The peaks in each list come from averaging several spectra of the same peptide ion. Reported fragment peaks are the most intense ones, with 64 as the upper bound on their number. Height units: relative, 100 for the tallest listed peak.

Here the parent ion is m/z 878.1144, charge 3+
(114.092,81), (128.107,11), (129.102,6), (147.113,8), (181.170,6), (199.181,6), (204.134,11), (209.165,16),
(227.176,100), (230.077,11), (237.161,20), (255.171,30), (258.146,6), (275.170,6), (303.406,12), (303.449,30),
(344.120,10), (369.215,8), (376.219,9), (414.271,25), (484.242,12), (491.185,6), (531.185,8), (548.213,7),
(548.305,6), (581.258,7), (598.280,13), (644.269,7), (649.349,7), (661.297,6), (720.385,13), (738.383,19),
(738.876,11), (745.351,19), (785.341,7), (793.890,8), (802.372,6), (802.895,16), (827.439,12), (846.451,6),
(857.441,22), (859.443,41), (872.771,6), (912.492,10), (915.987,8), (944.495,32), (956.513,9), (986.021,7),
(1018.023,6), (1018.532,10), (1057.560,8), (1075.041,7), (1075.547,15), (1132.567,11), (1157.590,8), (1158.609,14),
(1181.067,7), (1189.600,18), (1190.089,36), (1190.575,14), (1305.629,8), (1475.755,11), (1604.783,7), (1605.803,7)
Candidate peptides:
- (ac)-VINDNFGIIEGLM(ox)TTVHATTATQK 99%
PTMs: acetylation on the N-terminus and oxidation on M13; Chemical formula: C114H186N30O39S; Monoisotopic mass: 2631.3214 Da; Bond coverage: 20 of 23; Species: Escherichia coli; Residues whose order the peaks leave open: V1-I2, G11-L12, T20-A21
Annotation: 227.176 a2 | 114.092 a1 | 859.443 y16²⁺ | 1190.089 y22²⁺ isotope | 944.495 y18²⁺ | 255.171 b2 | 857.441 y8 | 237.161 b2-H2O | 738.383 y14²⁺ | 745.351 b6 | 1189.600 y22²⁺ | 802.895 y15²⁺ | 1075.547 y20²⁺ isotope | 1190.575 y22²⁺ 2nd isotope | 1158.609 y11 | 720.385 y7 | 598.280 b5 | 484.242 b4 | 827.439 y16-CH4SO²⁺ | 1475.755 y14 | 1132.567 y21²⁺ | 738.876 y14²⁺ isotope | 230.077 internal ND | 912.492 y18-CH4SO²⁺ | 1018.532 y19²⁺ isotope | 344.120 internal NDN | 956.513 y9 | 376.219 y3 | 369.215 b3 | 793.890 y15-H2O²⁺ | 1157.590 b10 | 147.113 y1 | 915.987 y17²⁺ | 1057.560 y10 | 1305.629 y12 | 1605.803 y15 isotope | 649.349 y6 | 1181.067 y22-NH3²⁺ | 581.258 b5-NH3 | 1075.041 y20²⁺ | 986.021 y19-CH4SO²⁺ | 1604.783 y15 | 785.341 b7-NH3 | 491.185 internal NDNF | 258.146 y2-NH3 | 802.372 b7 | 129.102 y1-H2O | 1018.023 y19²⁺ | 548.305 y5 | 275.170 y2

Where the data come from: Material from Escherichia coli was analysed. Fragmentation | HCD.